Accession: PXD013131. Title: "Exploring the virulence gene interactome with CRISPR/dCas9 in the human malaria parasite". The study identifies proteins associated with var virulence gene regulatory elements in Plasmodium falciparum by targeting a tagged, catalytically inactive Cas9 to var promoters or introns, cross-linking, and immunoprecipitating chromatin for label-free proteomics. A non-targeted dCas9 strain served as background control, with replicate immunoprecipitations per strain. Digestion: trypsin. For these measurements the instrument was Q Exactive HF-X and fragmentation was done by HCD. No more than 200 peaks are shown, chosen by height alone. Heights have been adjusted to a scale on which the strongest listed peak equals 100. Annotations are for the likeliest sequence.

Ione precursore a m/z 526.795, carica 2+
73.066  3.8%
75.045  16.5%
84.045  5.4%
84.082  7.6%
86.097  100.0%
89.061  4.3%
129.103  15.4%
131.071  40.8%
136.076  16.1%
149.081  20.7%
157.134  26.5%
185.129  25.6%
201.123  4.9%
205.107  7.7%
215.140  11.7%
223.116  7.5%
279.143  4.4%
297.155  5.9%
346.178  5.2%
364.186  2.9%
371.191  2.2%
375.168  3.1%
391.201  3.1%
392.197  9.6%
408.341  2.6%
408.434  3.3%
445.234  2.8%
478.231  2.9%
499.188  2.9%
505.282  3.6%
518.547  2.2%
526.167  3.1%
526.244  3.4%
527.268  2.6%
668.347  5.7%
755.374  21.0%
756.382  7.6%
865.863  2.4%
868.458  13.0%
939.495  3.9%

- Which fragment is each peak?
  392.20 y3
505.28 y4
668.35 y5
755.37 y6
868.46 y7
939.50 y8
185.13 b2
129.10 y1-H2O
375.17 y3-NH3
157.13 a2
201.12 int IS
346.18 int ISY-H2O
364.19 int ISY
391.20 int YIN
478.23 int SYIN
84.08 immonium K-NH3
86.10 immonium L/I
136.08 immonium Y
756.38 y6 isotope

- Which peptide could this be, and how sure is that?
  - LAISYINMK, 99%